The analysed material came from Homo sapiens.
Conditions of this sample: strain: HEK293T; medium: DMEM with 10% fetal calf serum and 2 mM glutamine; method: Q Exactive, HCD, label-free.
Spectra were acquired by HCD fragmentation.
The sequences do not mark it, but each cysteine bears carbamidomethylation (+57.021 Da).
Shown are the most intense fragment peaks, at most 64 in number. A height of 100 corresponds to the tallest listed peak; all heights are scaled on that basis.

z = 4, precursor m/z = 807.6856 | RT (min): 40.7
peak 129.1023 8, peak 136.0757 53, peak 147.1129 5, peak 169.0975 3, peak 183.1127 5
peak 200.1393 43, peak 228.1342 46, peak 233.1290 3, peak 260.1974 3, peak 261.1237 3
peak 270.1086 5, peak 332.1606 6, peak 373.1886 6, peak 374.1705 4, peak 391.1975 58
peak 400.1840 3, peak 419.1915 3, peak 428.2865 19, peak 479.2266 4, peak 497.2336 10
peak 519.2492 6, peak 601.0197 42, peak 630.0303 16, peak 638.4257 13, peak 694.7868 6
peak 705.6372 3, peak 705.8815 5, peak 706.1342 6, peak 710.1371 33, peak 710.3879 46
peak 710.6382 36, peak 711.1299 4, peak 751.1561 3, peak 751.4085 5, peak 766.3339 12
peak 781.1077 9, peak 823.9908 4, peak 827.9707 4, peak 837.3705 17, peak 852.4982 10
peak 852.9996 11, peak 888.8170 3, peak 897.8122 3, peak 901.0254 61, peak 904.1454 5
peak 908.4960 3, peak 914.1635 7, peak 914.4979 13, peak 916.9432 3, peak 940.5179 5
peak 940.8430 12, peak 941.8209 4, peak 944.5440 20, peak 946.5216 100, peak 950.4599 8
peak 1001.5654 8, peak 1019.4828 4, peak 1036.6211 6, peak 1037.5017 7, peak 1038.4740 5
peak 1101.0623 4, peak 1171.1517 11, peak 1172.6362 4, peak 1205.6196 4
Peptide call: NLYPPSNTPGDALSPGGGLRPNGQTKPLPALK
Chance of being right: 0.90
Modified residues: none
Mass error: +1.1 ppm
Backbone bonds with an ion: 12 of 31
Source protein: Egl nine homolog 1 (EGLN1, Q9GZT9)
Organism: Homo sapiens
Measured neutral mass: 3226.713 Da
Residues the ladder does not order: N1-L2, P5-T8, P9-L13, G17-K26, P27-L28, P29-A30
Explained peaks: 129.1023 y1-H2O | 136.0757 Y immonium | 147.1129 y1 | 169.0975 PA internal | 200.1393 a2 | 228.1342 b2 | 233.1290 YP-CO internal | 260.1974 y2 | 261.1237 YP internal | 270.1086 PGD internal | 373.1886 b3-H2O | 374.1705 b3-NH3 | 391.1975 b3 | 400.1840 PSNT internal | 428.2865 y4 | 497.2336 PPSNT internal | 601.0197 y18^3 | 630.0303 y19^3 | 638.4257 y6 | 710.1371 y29^4 | 710.3879 y29^4+i | 710.6382 y29^4+2i | 781.1077 y24^3 | 823.9908 y16^2 | 852.4982 y17^2 | 852.9996 y17^2+i | 901.0254 y18^2 | 914.1635 y28^3 | 914.4979 y28^3+i | 944.5440 y19^2 | 946.5216 y29^3 | 1171.1517 y24^2